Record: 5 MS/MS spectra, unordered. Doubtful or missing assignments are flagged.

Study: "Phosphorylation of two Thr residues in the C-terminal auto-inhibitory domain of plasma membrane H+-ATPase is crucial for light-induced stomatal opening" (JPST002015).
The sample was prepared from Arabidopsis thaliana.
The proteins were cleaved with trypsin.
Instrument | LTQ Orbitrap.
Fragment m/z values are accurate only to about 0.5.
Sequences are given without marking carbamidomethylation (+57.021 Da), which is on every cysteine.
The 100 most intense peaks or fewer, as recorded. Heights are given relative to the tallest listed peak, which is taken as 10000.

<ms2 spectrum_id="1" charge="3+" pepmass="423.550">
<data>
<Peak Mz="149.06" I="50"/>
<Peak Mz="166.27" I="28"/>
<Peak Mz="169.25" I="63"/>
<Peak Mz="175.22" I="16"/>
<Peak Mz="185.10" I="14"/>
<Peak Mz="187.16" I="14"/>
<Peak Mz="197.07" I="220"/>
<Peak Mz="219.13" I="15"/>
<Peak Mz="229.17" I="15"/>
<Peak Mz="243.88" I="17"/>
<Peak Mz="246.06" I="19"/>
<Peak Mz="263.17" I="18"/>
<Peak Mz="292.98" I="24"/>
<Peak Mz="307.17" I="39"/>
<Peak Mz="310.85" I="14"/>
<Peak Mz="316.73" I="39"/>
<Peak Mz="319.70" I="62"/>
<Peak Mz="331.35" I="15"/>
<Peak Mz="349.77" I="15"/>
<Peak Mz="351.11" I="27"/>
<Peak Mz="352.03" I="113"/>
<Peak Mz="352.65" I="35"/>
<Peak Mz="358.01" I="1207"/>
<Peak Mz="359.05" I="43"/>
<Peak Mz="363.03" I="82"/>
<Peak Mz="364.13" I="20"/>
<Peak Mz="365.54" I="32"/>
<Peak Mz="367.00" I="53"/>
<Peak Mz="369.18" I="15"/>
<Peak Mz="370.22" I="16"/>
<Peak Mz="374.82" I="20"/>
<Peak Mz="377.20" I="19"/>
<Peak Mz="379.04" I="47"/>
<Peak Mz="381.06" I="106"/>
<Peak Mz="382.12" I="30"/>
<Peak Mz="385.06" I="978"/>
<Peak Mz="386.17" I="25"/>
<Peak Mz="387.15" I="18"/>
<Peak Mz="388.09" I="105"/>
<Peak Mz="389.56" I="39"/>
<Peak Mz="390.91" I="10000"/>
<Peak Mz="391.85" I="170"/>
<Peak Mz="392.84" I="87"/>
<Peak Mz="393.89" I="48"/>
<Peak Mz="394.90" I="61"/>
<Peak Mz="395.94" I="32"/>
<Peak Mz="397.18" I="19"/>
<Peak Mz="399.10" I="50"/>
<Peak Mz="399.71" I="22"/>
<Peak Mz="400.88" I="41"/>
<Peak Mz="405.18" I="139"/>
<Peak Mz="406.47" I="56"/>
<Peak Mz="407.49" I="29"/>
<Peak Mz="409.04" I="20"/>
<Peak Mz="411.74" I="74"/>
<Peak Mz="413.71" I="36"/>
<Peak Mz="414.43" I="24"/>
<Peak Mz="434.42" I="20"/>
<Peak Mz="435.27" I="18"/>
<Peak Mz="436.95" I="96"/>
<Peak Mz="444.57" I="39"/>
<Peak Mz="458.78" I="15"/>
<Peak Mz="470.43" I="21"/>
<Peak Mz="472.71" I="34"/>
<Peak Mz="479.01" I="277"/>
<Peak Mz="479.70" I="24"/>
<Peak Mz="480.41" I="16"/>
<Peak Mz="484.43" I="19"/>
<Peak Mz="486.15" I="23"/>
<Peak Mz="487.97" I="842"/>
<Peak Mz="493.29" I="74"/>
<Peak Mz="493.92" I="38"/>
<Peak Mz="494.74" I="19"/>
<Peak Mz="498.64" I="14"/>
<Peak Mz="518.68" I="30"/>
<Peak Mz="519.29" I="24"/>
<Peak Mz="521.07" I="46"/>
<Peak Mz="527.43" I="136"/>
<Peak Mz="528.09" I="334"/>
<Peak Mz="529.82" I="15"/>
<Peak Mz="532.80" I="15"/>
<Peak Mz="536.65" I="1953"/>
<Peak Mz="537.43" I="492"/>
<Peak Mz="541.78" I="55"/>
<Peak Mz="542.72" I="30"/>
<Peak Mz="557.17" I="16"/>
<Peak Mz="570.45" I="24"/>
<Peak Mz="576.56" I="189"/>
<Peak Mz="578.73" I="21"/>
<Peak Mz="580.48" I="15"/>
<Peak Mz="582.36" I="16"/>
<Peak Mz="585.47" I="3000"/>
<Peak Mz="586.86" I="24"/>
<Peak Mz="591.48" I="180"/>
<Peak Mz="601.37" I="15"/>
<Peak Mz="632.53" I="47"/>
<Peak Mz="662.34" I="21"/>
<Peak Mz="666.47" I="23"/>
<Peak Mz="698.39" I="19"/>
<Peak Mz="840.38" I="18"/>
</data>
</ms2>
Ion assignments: 585.47: y10²⁺ | 197.07: b2 +VP | 487.97: y9-H3PO4²⁺ | 358.01: y10-H3PO4³⁺ or y9³⁺ | 536.65: y9²⁺ or y10-H3PO4²⁺ | 390.91: precursor-H3PO4³⁺
Putative peptide: VPS[+79.9663]LSSLSSRR
Assignment confidence: very low, 20%
Next best: VPSLS[+79.9663]SLSSRR (very low, 20%); VPSLSS[+79.9663]LSSRR (very low, 15%)

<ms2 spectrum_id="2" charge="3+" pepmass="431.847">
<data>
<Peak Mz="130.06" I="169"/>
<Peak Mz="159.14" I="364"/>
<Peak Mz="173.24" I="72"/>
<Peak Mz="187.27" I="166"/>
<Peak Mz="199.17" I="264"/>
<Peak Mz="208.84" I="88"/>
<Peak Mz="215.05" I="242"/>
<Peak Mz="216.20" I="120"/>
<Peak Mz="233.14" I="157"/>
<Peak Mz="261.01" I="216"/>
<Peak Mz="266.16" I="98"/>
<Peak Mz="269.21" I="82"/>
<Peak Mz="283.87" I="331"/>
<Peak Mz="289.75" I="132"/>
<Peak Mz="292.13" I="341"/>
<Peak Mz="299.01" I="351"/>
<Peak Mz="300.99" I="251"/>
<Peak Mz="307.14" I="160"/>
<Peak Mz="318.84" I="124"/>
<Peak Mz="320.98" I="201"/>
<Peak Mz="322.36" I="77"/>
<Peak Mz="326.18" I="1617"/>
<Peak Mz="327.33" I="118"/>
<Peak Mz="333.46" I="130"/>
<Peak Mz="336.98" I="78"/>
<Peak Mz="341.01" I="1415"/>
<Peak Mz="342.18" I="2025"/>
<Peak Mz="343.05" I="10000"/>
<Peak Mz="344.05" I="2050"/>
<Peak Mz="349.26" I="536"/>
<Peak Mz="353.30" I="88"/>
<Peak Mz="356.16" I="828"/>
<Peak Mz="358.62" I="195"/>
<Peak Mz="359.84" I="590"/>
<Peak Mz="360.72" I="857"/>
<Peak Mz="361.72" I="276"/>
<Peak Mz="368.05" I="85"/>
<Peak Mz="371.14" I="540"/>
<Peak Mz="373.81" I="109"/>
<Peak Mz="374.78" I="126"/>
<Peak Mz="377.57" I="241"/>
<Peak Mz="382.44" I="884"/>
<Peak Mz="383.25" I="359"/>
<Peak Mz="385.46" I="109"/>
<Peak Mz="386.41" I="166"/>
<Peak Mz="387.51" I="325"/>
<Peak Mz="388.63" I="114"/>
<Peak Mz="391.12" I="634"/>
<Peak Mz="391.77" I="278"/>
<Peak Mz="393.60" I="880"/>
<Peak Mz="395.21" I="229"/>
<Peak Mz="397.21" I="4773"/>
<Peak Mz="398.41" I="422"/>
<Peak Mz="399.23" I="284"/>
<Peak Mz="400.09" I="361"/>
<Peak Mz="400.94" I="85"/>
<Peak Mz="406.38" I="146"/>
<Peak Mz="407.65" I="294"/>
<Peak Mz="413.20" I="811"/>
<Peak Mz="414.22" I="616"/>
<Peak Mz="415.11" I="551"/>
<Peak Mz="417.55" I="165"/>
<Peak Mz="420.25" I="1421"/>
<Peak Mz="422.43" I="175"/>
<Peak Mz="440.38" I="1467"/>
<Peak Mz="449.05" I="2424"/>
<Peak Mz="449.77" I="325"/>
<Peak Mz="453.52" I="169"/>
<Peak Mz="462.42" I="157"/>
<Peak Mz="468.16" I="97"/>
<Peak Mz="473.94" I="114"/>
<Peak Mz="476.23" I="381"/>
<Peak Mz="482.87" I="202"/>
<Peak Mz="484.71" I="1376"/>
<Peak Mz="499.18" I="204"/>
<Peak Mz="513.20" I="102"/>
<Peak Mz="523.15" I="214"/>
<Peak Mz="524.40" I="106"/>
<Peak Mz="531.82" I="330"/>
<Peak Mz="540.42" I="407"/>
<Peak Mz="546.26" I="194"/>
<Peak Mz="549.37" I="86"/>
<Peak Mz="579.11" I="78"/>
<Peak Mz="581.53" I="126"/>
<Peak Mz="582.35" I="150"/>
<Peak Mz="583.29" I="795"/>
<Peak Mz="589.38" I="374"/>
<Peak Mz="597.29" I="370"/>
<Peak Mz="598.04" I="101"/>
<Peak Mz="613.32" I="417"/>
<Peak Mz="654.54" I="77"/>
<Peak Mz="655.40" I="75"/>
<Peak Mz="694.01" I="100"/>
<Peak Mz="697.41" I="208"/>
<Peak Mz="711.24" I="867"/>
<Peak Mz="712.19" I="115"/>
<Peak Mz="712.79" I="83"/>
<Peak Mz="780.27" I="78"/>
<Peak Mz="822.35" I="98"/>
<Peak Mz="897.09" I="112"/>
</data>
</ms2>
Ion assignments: 326.18: y3 +GHI | 397.21: y4 +A | 583.29: y5 +W | 292.13: y5²⁺ | 697.41: y6 +N | 349.26: y6²⁺ | 413.20: y7²⁺ +Q | 540.42: y9²⁺ +S[+79.9663]S | 215.05: b2 +VD | 597.29: b5 +S[+79.9663]SQ | 711.24: b6 +N | 356.16: b6²⁺ | 449.05: b7²⁺ +W | 484.71: b8²⁺ +A | 371.14: b4-H3PO4 | 499.18: b5-H3PO4 | 613.32: b6-H3PO4 | 440.38: b7-H2O²⁺ | 159.14: immonium W | 712.19: b6 iso1
Putative peptide: VDS[+79.9663]SQNWAGHI
Assignment confidence: high, 85%
Next best: VDSS[+79.9663]QNWAGHI (very low, 15%)
PTMs: phosphorylation on S3; Intensity explained: 36%; Cleavages seen: 6 of 10; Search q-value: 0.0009

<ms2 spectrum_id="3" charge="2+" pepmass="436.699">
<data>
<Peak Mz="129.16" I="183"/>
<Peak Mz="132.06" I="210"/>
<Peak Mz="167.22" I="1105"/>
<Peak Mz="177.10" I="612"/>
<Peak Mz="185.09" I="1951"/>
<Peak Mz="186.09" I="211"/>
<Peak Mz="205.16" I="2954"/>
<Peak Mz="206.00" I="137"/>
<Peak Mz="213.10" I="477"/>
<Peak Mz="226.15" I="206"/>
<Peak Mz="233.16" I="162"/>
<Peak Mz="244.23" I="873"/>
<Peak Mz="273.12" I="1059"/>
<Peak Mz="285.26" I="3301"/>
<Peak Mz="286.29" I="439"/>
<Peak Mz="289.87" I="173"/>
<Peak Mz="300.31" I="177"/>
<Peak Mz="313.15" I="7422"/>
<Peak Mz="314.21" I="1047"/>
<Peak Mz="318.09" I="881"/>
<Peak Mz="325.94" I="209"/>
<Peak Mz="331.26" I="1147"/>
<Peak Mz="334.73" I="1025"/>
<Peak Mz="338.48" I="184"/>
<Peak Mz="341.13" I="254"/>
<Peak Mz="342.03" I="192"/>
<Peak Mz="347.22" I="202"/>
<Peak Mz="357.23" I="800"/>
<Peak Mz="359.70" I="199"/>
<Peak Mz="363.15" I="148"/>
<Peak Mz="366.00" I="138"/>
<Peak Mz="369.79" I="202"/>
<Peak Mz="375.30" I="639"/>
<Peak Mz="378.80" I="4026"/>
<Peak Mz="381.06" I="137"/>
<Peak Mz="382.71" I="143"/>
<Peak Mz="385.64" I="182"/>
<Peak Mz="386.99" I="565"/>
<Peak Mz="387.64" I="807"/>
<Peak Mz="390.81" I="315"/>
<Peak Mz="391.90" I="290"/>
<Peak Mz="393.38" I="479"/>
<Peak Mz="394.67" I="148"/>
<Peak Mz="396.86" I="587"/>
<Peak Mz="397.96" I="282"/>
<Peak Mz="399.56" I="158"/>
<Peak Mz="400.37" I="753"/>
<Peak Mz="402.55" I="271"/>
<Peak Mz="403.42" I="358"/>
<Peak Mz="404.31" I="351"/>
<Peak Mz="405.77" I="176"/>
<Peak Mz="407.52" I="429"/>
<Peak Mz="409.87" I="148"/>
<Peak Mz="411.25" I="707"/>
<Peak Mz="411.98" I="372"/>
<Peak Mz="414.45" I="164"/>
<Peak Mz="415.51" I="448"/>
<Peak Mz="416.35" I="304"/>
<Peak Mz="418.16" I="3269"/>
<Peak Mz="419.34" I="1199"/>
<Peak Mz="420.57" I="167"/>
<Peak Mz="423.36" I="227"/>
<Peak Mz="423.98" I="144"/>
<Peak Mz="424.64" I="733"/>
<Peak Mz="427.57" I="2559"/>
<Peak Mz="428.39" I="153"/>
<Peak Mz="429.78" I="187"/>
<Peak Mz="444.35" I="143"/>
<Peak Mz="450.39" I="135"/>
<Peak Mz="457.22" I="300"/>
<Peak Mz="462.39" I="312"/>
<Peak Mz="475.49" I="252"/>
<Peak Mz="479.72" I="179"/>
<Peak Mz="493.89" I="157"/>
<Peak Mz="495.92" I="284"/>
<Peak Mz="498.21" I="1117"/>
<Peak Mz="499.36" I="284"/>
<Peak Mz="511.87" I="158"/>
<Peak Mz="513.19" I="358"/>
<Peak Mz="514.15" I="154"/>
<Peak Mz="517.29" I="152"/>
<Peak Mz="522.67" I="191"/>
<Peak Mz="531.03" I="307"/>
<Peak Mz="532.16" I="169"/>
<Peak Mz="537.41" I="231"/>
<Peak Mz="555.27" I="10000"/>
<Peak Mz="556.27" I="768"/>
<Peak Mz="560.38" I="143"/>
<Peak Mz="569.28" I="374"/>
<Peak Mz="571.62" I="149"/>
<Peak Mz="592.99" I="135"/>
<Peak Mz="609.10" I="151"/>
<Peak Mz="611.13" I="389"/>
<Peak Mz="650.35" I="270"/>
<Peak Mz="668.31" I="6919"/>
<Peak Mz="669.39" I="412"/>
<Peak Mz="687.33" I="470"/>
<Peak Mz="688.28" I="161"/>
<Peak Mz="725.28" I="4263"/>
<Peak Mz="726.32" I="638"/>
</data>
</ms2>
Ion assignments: 244.23: y2 +PK | 411.25: y3 +S[+79.9663] | 498.21: y4 +S | 555.27: y5 +G | 668.31: y6 +L | 334.73: y6²⁺ | 725.28: y7 +G | 205.16: b2 +FG | 318.09: b3 +L | 375.30: b4 +G | 462.39: b5 +S | 726.32: b7 +S[+79.9663]P | 226.15: y2-H2O | 313.15: y3-H3PO4 | 400.37: y4-H3PO4 | 457.22: y5-H3PO4 | 650.35: y6-H2O | 357.23: b4-H2O | 177.10: a2 | 347.22: a4 | 387.64: precursor-H3PO4²⁺ | 427.57: precursor-H2O²⁺ | 499.36: y4 iso1 | 556.27: y5 iso1 | 669.39: y6 iso1
Putative peptide: FGLGSS[+79.9663]PK
Assignment confidence: high, 95%
PTMs: phosphorylation on S6; Intensity explained: 57%; Cleavages seen: 7 of 7

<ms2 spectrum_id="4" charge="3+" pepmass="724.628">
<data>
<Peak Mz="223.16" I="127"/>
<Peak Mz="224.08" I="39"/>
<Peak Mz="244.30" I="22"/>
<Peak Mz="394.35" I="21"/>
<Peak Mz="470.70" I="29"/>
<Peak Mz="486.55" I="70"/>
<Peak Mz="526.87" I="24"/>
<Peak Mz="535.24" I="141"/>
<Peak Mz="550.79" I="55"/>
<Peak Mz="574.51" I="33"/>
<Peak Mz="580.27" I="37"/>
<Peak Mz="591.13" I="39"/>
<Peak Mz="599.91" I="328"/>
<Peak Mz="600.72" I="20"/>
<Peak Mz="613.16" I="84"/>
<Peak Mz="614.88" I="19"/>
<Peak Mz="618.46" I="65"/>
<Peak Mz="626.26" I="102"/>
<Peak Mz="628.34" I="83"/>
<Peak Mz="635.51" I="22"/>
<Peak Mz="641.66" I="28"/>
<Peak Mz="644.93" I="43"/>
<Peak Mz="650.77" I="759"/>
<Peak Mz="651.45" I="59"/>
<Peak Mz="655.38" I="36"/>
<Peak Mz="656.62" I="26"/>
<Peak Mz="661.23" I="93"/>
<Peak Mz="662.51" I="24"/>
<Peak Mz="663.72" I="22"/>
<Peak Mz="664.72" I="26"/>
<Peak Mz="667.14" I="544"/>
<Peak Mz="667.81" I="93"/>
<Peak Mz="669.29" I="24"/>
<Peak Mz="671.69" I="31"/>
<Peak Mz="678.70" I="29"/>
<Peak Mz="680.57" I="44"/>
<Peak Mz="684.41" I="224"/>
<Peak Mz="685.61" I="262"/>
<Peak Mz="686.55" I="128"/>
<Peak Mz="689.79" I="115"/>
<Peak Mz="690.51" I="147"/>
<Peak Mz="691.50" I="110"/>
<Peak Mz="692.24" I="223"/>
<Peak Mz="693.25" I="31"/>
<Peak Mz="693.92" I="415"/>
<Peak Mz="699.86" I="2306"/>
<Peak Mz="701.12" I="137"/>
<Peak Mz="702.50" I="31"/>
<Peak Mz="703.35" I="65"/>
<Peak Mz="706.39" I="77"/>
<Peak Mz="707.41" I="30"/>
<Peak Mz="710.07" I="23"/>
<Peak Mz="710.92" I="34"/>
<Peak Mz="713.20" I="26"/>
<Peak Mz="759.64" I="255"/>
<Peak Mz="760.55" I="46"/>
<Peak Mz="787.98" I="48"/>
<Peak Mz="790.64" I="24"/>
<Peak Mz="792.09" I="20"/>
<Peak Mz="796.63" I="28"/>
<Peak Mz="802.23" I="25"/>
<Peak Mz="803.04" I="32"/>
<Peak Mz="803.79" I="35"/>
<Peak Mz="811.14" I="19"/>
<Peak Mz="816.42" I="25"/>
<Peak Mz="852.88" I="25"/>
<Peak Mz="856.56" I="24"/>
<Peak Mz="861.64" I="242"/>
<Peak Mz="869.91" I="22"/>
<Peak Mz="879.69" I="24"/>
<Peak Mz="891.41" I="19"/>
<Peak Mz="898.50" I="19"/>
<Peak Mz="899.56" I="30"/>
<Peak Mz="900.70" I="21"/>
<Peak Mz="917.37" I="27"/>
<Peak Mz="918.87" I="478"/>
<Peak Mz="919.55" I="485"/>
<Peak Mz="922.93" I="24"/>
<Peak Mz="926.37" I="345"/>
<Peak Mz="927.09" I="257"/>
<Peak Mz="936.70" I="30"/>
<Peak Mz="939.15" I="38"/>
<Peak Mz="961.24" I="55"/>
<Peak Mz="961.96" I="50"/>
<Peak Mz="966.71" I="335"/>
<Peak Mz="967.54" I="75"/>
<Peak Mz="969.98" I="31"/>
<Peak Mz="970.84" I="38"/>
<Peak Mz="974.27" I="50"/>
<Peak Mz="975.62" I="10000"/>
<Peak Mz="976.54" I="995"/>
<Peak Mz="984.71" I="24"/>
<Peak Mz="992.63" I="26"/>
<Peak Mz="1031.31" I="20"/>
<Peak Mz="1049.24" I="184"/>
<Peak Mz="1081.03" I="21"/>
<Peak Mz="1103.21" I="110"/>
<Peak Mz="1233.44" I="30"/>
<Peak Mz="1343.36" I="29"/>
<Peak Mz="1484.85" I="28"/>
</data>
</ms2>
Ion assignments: 599.91: b9²⁺ | 685.61: b11²⁺ +GD | 759.64: b12²⁺ +F | 861.64: b14²⁺ +GF | 918.87: b15²⁺ +D | 975.62: b16²⁺ +L | 650.77: b16³⁺ | 699.86: b17³⁺ +F | 926.37: b16-H3PO4²⁺ | 667.14: b17-H3PO4³⁺ | 692.24: precursor-H3PO4³⁺
Putative peptide: KKEES[+79.9663]EEEEGDFGFDLFG
Assignment confidence: high, 90%
PTMs: phosphorylation on S5; Intensity explained: 70%; Cleavages seen: 7 of 17; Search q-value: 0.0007

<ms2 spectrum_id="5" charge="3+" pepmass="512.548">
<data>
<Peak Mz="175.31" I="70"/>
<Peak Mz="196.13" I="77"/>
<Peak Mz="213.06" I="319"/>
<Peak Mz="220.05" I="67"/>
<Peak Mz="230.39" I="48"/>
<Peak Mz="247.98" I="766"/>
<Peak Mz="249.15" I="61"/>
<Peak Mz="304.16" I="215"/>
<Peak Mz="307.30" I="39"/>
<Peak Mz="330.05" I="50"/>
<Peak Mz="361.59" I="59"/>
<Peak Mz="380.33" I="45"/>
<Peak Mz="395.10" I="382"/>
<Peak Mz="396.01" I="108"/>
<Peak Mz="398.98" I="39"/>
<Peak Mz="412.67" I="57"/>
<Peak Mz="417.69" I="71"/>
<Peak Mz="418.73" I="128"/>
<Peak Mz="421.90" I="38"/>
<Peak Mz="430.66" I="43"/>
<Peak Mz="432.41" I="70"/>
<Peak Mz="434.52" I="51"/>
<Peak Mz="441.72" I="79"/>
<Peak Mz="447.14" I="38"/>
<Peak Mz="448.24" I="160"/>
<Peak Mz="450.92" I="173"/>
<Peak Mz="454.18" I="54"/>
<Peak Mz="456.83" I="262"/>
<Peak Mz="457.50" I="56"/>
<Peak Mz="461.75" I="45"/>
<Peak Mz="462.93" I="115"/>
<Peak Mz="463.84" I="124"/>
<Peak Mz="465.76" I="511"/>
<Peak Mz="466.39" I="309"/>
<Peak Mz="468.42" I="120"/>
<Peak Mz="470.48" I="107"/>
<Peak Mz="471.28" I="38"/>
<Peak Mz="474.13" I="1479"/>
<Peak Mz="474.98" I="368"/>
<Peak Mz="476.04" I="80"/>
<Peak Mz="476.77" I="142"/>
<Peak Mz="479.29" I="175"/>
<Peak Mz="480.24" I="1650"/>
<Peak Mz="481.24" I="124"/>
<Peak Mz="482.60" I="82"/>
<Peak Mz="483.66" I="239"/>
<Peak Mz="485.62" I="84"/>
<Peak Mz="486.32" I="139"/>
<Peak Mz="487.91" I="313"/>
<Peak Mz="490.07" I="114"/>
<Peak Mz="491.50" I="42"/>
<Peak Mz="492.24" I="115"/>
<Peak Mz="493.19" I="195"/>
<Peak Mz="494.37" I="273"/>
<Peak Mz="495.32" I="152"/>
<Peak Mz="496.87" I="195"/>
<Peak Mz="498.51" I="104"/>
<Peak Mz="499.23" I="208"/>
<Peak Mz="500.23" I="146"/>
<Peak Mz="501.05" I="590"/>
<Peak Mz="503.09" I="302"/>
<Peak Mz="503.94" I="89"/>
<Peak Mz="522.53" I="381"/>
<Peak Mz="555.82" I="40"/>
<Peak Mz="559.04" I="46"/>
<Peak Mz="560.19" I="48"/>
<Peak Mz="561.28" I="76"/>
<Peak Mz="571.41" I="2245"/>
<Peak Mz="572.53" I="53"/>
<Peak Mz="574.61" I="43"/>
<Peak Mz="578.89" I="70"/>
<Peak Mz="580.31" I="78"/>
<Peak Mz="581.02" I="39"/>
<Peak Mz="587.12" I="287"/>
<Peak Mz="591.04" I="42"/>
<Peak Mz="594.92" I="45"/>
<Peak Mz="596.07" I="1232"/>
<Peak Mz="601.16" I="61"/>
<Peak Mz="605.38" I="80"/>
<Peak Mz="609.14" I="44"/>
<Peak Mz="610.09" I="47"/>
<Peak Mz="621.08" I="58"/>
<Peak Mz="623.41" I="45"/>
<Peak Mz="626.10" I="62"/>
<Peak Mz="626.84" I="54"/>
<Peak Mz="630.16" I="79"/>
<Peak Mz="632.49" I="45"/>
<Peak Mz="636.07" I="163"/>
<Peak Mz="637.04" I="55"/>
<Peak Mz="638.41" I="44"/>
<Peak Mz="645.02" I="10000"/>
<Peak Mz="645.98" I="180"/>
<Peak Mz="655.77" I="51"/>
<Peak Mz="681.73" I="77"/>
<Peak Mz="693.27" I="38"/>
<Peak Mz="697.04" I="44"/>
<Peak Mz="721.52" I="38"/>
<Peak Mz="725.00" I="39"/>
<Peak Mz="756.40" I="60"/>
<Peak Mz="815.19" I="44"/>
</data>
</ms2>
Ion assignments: 304.16: y2 +ER | 571.41: y9²⁺ | 645.02: y10²⁺ +F | 483.66: y11³⁺ +C | 247.98: b2 +SC | 395.10: b3 +F | 465.76: y8-H3PO4²⁺ | 522.53: y9-H3PO4²⁺ | 596.07: y10-H3PO4²⁺ | 396.01: b3 iso1
Putative peptide: SCFIGRSS[+79.9663]EQER
Assignment confidence: low, 55%
Next best: SCFIGRS[+79.9663]SEQER (low, 40%)